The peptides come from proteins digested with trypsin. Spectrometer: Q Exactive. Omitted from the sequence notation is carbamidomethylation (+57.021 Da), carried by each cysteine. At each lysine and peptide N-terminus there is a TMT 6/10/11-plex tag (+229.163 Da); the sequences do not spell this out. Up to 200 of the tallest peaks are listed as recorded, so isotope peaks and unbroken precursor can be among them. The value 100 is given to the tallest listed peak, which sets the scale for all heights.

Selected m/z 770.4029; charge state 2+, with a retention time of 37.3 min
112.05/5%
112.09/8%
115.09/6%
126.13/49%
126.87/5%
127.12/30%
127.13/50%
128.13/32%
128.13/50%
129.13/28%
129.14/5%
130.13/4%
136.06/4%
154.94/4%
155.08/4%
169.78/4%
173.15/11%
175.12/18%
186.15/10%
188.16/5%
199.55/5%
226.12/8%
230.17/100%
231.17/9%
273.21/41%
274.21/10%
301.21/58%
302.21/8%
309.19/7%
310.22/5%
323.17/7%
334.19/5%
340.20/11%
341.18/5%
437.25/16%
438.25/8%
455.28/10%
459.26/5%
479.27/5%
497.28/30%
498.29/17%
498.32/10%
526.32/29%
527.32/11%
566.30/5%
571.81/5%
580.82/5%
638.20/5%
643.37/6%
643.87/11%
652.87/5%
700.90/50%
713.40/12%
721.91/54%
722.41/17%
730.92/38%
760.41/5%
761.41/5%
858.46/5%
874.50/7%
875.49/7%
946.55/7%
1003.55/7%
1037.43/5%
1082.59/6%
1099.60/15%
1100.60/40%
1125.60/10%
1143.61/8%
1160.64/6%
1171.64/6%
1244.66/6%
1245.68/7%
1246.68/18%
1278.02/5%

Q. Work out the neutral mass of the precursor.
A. The calculation (m/z − 1.00728) × 2 returns 1538.791 Da.

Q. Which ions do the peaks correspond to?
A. 175.12 y1 | 497.28 y4 | 301.21 b1 | 455.28 b3 | 526.32 b4 | 479.27 y4-H2O | 566.30 y5-H3PO4 | 722.41 y6-H3PO4 | 273.21 a1 | 498.32 a4 | 226.12 internal PGA | 323.17 internal PPQ | 112.09 imm(R-NH3) | 230.17 cleaved tag | 126.13 reporter | 127.12 reporter | 127.13 reporter | 128.13 reporter | 128.13 reporter | 129.13 reporter | 129.14 reporter | 130.13 reporter | 231.17 cleaved tag+i | 274.21 a1+i | 302.21 b1+i | 498.29 y4+i | 527.32 b4+i

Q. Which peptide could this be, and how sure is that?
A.
1. APGAPPRS(+79.97)PPQR	secure, 99%